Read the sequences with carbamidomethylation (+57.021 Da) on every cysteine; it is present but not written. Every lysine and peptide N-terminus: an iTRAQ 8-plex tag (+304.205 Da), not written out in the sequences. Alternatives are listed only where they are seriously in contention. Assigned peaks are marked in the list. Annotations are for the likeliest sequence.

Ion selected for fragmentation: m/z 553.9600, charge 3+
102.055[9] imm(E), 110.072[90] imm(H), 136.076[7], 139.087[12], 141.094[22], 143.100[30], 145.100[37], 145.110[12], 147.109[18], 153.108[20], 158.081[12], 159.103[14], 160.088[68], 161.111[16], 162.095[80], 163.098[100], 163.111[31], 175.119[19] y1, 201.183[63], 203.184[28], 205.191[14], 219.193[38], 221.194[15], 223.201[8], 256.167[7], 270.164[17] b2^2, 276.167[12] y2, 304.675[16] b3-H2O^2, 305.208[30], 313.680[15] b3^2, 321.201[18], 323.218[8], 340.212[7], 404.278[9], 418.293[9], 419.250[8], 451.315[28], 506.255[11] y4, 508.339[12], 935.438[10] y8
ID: PHSVSLNDTETR, 70%

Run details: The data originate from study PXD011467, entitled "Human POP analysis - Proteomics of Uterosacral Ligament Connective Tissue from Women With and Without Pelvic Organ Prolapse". Organism: Homo sapiens. Conditions of this sample: material: uterosacral ligament connective tissue. Cleavage enzyme: trypsin. Instrument: Q Exactive.